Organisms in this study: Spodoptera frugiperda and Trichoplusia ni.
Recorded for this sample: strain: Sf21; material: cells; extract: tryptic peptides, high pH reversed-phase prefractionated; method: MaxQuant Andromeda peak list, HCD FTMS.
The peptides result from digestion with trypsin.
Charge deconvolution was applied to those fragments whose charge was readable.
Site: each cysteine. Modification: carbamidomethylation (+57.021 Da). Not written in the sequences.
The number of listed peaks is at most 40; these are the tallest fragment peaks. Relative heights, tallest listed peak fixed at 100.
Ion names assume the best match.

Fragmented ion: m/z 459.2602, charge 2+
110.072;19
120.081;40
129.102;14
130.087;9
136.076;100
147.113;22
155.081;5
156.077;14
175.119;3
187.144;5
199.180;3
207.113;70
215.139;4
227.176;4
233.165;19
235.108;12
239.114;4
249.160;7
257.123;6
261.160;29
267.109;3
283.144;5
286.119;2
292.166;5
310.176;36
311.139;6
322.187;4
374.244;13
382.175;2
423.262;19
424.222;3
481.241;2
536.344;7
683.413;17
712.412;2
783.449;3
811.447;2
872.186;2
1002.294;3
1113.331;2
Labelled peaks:
136.076: Y immonium
207.113: a2
120.081: F immonium
310.176: y2
261.160: int FI
147.113: y1
233.165: int FI-CO
423.262: y3
683.413: y5
129.102: y1-H2O
374.244: int FIL
235.108: b2
130.087: y1-NH3
536.344: y4
311.139: int YF
283.144: int YF-CO
292.166: y2-H2O
227.176: int IL
424.222: int YFI
199.180: int IL-CO
382.175: b3
Candidate peptides:
1) AYFILYK, 99%
Modified residues: none | Monoisotopic mass: 916.5058 Da | Error: +0.0 ppm | Bond coverage: 5 of 6 | Precursor neutral mass: 916.506 Da